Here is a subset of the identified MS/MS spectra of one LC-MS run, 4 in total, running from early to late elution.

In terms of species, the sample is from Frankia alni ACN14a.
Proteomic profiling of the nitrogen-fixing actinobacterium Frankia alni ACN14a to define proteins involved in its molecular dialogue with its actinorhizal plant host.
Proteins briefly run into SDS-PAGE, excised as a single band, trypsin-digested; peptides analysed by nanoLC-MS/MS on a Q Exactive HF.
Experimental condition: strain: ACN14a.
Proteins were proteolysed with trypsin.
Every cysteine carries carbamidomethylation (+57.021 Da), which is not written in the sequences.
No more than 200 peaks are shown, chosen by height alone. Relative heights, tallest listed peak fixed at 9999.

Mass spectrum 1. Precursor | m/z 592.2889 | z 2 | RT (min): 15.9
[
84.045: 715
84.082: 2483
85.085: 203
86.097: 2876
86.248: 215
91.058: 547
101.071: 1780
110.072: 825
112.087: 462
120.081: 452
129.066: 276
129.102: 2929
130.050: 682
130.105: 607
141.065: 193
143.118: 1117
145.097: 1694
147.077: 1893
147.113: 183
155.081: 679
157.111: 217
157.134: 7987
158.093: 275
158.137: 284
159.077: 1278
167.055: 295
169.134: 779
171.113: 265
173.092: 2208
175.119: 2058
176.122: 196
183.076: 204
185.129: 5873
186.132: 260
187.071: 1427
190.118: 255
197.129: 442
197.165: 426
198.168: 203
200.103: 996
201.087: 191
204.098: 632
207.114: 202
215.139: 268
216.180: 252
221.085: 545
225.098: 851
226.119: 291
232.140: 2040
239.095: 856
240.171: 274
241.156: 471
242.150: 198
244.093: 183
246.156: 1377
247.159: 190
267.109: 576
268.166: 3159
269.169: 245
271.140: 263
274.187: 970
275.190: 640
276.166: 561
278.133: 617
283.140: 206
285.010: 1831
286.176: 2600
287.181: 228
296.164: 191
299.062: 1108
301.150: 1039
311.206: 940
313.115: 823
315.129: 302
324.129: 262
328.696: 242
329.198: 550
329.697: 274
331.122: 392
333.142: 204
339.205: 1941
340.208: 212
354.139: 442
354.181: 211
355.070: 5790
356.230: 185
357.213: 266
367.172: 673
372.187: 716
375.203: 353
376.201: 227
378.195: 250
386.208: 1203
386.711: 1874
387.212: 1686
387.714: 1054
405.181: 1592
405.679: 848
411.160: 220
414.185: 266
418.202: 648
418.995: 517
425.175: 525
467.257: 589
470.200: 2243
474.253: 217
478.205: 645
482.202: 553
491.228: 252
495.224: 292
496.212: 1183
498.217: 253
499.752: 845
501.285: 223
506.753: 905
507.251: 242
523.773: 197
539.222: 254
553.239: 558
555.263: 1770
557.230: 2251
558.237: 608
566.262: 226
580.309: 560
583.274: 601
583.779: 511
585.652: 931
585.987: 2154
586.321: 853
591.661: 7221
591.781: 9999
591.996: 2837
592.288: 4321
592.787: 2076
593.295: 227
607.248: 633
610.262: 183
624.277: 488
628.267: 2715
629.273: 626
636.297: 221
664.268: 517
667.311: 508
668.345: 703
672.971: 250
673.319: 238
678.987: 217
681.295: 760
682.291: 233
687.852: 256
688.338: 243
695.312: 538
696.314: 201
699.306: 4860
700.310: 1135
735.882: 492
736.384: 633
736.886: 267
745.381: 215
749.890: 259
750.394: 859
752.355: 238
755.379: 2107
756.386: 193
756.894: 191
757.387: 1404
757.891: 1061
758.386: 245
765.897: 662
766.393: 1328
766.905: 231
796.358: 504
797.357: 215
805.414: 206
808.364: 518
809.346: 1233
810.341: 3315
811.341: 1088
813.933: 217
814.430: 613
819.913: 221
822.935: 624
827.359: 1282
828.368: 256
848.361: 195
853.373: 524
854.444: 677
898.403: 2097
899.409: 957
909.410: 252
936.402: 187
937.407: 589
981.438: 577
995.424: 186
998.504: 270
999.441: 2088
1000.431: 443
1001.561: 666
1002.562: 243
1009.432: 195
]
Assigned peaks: 147.077 [y1 +Q], 204.098 [y2 +G], 333.142 [y3 +E], 470.200 [y4 +H], 557.230 [y5 +S], 628.267 [y6 +A], 699.306 [y7 +A], 827.359 [y8 +Q], 414.185 [y8++], 898.403 [y9 +A], 999.441 [y10 +T], 185.129 [b2 +AL], 286.176 [b3 +T], 357.213 [b4 +A], 129.066 [y1-H2O], 130.050 [y1-NH3], 187.071 [y2-NH3], 315.129 [y3-H2O], 539.222 [y5-H2O], 610.262 [y6-H2O], 681.295 [y7-H2O], 809.346 [y8-H2O], 810.341 [y8-NH3], 405.181 [y8-H2O++], 981.438 [y10-H2O], 491.228 [y10-H2O++], 268.166 [b3-H2O], 339.205 [b4-H2O], 467.257 [b5-H2O], 157.134 [a2], 592.288 [p++], 141.065 [int. AS-H2O], 145.097 [int. TA-CO], 155.081 [int. TA-H2O], 159.077 [int. AS], 173.092 [int. TA], 197.129 [int. LT-H2O], 200.103 [int. AQ], 215.139 [int. LT], 225.098 [int. SH], 267.109 [int. HE], 271.140 [int. AQA], 283.140 [int. TAQ-H2O], 301.150 [int. TAQ], 324.129 [int. HEG], 354.139 [int. SHE], 367.172 [int. AASH], 372.187 [int. TAQA], 411.160 [int. SHEG], 425.175 [int. ASHE], 84.045 [imm. E-H2O], 86.097 [imm. L/I], 101.071 [imm. Q], 110.072 [imm. H], 158.137 [a2 isotope], 186.132 [b2 isotope], 269.169 [b3-H2O isotope], 287.181 [b3 isotope], 340.208 [b4-H2O isotope], 405.679 [y8-H2O++ isotope], 558.237 [y5 isotope], 592.787 [p++ isotope], 629.273 [y6 isotope], 700.310 [y7 isotope], 811.341 [y8-NH3 isotope], 828.368 [y8 isotope], 899.409 [y9 isotope]
Top hit: ALTAQAASHEGQ
Match confidence: 0.99

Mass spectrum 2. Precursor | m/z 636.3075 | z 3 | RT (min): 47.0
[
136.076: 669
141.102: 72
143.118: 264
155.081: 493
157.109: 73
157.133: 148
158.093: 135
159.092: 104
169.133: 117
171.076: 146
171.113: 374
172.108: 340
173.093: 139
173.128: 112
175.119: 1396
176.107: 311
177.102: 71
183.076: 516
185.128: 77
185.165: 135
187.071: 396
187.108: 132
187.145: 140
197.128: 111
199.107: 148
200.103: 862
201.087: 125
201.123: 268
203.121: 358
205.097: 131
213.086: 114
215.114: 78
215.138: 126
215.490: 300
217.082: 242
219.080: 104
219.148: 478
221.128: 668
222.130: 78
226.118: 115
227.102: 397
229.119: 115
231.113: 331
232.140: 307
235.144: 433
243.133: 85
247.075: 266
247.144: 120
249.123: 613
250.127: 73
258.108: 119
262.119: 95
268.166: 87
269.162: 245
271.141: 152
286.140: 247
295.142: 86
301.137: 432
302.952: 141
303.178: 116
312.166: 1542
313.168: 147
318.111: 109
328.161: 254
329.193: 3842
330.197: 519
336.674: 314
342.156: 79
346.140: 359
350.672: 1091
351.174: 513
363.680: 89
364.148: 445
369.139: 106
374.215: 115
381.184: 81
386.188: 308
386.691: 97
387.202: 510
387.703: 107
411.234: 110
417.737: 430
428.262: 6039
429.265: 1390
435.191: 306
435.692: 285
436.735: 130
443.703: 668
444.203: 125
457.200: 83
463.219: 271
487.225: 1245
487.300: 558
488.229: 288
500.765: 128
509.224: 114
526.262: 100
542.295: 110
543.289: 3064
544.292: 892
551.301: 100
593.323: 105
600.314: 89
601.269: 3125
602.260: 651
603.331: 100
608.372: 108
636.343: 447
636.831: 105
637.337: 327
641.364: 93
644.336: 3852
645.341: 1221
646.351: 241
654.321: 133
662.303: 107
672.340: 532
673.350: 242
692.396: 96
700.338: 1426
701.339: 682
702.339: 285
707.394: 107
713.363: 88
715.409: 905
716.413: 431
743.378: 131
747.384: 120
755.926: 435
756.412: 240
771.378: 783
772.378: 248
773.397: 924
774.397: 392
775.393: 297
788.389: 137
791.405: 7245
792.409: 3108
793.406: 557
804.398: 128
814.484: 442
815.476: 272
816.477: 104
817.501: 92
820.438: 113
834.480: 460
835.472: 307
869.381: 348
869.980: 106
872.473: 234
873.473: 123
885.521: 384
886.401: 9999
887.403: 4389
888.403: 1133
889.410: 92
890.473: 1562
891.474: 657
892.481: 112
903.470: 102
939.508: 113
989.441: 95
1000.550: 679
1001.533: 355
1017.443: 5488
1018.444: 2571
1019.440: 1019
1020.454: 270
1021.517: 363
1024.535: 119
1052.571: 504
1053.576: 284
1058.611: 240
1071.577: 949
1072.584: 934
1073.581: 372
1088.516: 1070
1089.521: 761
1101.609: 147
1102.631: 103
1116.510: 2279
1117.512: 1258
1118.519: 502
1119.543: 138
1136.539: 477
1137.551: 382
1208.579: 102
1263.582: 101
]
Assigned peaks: 175.119 [y1 +R], 232.140 [y2 +G], 329.193 [y3 +P], 428.262 [y4 +V], 543.289 [y5 +D], 644.336 [y6 +T], 791.405 [y7 +F], 890.473 [y8 +V], 1021.517 [y9 +M], 1136.539 [y10 +D], 487.225 [b4], 601.269 [b5 +N], 301.137 [b5++], 700.338 [b6 +V], 350.672 [b6++], 771.378 [b7 +A], 386.188 [b7++], 886.401 [b8 +D], 443.703 [b8++], 1017.443 [b9 +M], 509.224 [b9++], 1116.510 [b10 +V], 1263.582 [b11 +F], 157.109 [y1-H2O], 158.093 [y1-NH3], 215.114 [y2-NH3], 312.166 [y3-NH3], 411.234 [y4-NH3], 526.262 [y5-NH3], 773.397 [y7-H2O], 387.202 [y7-H2O++], 436.735 [y8-H2O++], 342.156 [b6-NH3++], 869.381 [b8-NH3], 435.191 [b8-NH3++], 672.340 [a6], 743.378 [a7], 989.441 [a9], 1088.516 [a10], 143.118 [int. VA-CO], 155.081 [int. PG], 169.133 [int. VP-CO], 171.113 [int. VA], 187.071 [int. AD], 197.128 [int. VP], 217.082 [int. TD], 219.080 [int. DM-CO], 219.148 [int. VF-CO], 221.128 [int. FT-CO], 231.113 [int. FT-H2O], 247.075 [int. DM], 247.144 [int. VF], 249.123 [int. FT], 286.140 [int. VAD], 318.111 [int. ADM], 346.140 [int. FTD-H2O], 364.148 [int. FTD], 463.219 [int. VFTD], 222.130 [int. FT-CO isotope], 250.127 [int. FT isotope], 313.168 [y3-NH3 isotope], 330.197 [y3 isotope], 351.174 [b6++ isotope], 386.691 [b7++ isotope], 387.703 [y7-H2O++ isotope], 429.265 [y4 isotope], 435.692 [b8-NH3++ isotope], 444.203 [b8++ isotope], 488.229 [b4 isotope], 544.292 [y5 isotope], 645.341 [y6 isotope], 673.350 [a6 isotope], 701.339 [b6 isotope], 702.339 [b6 2nd isotope], 772.378 [b7 isotope], 774.397 [y7-H2O isotope], 775.393 [y7-H2O 2nd isotope], 792.409 [y7 isotope], 793.406 [y7 2nd isotope], 887.403 [b8 isotope], 888.403 [b8 2nd isotope], 889.410 [b8 3rd isotope], 891.474 [y8 isotope], 892.481 [y8 2nd isotope], 1018.444 [b9 isotope], 1019.440 [b9 2nd isotope], 1089.521 [a10 isotope], 1117.512 [b10 isotope], 1118.519 [b10 2nd isotope], 1137.551 [y10 isotope]
Top hit: RTNDNVADMVFTDVPGR
Match confidence: 0.99

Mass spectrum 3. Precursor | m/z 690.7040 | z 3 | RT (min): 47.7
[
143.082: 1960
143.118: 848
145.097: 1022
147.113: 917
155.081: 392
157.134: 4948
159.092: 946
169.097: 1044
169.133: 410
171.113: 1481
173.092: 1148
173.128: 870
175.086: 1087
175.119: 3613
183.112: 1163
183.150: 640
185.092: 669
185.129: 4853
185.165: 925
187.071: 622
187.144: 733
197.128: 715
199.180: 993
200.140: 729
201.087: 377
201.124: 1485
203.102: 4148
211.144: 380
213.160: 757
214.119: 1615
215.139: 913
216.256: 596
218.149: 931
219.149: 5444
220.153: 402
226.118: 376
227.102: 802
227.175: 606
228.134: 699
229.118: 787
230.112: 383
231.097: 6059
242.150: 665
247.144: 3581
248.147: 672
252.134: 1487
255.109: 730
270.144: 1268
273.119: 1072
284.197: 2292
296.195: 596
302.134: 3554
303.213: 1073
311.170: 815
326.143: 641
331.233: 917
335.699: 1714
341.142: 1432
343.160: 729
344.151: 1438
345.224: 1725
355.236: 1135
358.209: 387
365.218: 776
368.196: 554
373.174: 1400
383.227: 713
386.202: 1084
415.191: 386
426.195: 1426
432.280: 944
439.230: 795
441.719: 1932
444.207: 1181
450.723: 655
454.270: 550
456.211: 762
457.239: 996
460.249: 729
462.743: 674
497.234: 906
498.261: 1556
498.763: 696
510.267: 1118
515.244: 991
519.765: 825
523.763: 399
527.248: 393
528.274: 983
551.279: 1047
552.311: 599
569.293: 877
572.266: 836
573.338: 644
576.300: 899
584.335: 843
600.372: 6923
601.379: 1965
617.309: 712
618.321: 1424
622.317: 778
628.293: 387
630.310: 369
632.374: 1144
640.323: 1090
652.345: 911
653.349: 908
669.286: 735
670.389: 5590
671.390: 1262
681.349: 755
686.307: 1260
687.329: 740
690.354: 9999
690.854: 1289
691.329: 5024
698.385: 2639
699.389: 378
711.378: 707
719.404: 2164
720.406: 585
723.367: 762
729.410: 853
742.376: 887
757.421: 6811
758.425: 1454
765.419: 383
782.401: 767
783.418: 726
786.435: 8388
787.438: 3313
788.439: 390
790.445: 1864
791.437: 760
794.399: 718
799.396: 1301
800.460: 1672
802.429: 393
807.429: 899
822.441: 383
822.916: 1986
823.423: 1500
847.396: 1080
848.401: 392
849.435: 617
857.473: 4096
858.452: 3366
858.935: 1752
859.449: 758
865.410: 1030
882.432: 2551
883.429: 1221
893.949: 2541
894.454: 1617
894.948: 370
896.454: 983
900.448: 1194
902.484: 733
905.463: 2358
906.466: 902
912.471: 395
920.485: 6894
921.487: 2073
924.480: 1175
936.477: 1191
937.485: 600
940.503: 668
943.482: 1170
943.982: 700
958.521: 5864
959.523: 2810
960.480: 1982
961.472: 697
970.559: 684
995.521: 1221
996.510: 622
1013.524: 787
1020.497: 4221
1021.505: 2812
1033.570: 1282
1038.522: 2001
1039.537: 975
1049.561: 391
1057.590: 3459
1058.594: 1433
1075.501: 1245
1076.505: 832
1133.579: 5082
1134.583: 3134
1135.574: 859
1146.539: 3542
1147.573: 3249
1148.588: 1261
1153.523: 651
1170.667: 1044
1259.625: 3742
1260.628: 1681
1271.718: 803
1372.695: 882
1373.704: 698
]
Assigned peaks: 147.113 [y1 +K], 218.149 [y2 +A], 331.233 [y3 +I], 432.280 [y4 +T], 600.372 [y6 +PA], 729.410 [y7 +E], 786.435 [y8 +G], 857.473 [y9 +A], 958.521 [y10 +T], 1057.590 [y11 +V], 1170.667 [y12 +I], 1271.718 [y13 +T], 231.097 [b2 +TE], 302.134 [b3 +A], 373.174 [b4 +A], 444.207 [b5 +A], 515.244 [b6 +A], 572.266 [b7 +G], 686.307 [b8 +N], 799.396 [b9 +L], 900.448 [b10 +T], 1013.524 [b11 +I], 200.140 [y2-H2O], 201.124 [y2-NH3], 940.503 [y10-H2O], 426.195 [b5-H2O], 497.234 [b6-H2O], 669.286 [b8-NH3], 882.432 [b10-H2O], 995.521 [b11-H2O], 996.510 [b11-NH3], 203.102 [a2], 230.112 [int. TAG], 252.134 [int. PAT-H2O], 270.144 [int. PAT], 383.227 [int. PATI], 386.202 [int. GNLT], 601.379 [y6 isotope], 787.438 [y8 isotope], 788.439 [y8 2nd isotope], 883.429 [b10-H2O isotope], 959.523 [y10 isotope], 1058.594 [y11 isotope]
Top hit: TEAAAAGNLTIVTAGEPATIAK
Match confidence: 0.90
Probably co-isolated: AAAEKINPENLYSPLDAVR, charge 3, m/z 691.03; its peaks: 143.082 [b2], 175.119 [y1], 214.119 [b3], 343.160 [b4], 345.224 [y3], 460.249 [y4], 573.338 [y5], 584.335 [b6], 670.389 [y6], 698.385 [b7], 757.421 [y7], 920.485 [y8], 924.480 [b9], 1033.570 [y9], 1038.522 [b10], 1373.704 [y12]

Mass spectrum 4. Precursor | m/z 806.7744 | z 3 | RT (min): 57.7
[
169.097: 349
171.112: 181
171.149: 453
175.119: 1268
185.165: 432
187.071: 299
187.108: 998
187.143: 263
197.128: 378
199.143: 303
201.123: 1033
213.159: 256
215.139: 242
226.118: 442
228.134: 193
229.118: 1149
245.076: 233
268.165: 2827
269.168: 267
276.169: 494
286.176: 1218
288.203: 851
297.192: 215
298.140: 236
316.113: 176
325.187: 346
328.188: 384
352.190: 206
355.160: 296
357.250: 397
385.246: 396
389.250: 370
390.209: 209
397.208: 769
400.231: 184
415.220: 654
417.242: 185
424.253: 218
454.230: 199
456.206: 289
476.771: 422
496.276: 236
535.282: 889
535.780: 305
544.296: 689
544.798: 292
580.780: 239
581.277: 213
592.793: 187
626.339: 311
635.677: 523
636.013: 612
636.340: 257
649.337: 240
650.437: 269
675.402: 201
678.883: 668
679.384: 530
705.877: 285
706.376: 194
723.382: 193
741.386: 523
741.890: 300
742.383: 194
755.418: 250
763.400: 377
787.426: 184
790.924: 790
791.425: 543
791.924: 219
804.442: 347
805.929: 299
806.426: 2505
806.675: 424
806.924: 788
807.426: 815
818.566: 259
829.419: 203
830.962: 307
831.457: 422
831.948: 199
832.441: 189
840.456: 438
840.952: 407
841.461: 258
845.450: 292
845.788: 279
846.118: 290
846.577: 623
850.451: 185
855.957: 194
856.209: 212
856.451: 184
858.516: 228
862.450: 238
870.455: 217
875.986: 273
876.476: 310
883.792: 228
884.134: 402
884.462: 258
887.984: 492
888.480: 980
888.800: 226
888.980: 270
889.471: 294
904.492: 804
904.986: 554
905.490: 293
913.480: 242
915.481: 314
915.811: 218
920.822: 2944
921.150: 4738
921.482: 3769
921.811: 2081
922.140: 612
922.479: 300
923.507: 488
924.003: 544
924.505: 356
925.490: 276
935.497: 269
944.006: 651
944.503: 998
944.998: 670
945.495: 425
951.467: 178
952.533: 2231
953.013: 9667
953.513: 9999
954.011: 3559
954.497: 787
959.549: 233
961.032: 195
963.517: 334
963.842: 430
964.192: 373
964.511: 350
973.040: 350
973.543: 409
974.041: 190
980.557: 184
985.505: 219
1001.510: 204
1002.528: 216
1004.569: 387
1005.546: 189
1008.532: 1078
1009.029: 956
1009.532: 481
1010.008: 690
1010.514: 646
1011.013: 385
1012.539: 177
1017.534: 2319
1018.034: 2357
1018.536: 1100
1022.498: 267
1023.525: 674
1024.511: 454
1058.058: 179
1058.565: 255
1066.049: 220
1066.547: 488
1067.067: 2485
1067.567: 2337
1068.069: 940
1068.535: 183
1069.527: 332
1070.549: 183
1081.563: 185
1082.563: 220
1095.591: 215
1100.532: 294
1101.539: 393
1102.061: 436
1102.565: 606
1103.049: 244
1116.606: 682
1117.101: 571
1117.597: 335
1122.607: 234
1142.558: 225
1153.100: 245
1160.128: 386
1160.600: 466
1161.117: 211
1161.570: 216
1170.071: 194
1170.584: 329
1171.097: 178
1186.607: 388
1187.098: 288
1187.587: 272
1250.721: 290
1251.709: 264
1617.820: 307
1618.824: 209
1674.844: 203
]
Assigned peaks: 175.119 [y1 +R], 288.203 [y2 +I], 417.242 [y3 +E], 952.533 [y7], 476.771 [y7++], 626.339 [y10++ +LAD], 741.386 [y12++ +TE], 790.924 [y13++ +V], 840.456 [y14++ +V], 875.986 [y15++ +A], 904.492 [y16++ +G], 953.013 [y17++ +P], 1017.534 [y18++ +E], 1067.067 [y19++ +V], 1116.606 [y20++ +V], 1160.128 [y21++ +S], 187.108 [b2 +VS], 286.176 [b3 +V], 385.246 [b4 +V], 1066.049 [b20++], 1122.607 [b21++ +I], 935.497 [y7-NH3], 831.457 [y14-H2O++], 831.948 [y14-NH3++], 944.006 [y17-H2O++], 944.503 [y17-NH3++], 1008.532 [y18-H2O++], 1058.058 [y19-H2O++], 1058.565 [y19-NH3++], 169.097 [b2-H2O], 268.165 [b3-H2O], 496.276 [b5-H2O], 357.250 [a4], 171.112 [int. AV], 171.149 [int. VV-CO], 187.071 [int. AD], 199.143 [int. VV], 201.123 [int. VT], 226.118 [int. PGA], 228.134 [int. GAV], 229.118 [int. VE], 325.187 [int. PGAV], 328.188 [int. VVE], 355.160 [int. EPGA], 415.220 [int. SVVE], 424.253 [int. PGAVV], 269.168 [b3-H2O isotope], 741.890 [y12++ isotope], 791.425 [y13++ isotope], 791.924 [y13++ 2nd isotope], 840.952 [y14++ isotope], 841.461 [y14++ 2nd isotope], 904.986 [y16++ isotope], 905.490 [y16++ 2nd isotope], 944.998 [y17-NH3++ isotope], 945.495 [y17-NH3++ 2nd isotope], 953.513 [y17++ isotope], 954.011 [y17++ 2nd isotope], 1009.029 [y18-H2O++ isotope], 1009.532 [y18-H2O++ 2nd isotope], 1018.034 [y18++ isotope], 1018.536 [y18++ 2nd isotope], 1066.547 [b20++ isotope], 1067.567 [y19++ isotope], 1068.069 [y19++ 2nd isotope], 1117.101 [y20++ isotope], 1117.597 [y20++ 2nd isotope]
Top hit: VSVVEPGAVVTELADHLREEIR
Match confidence: 0.99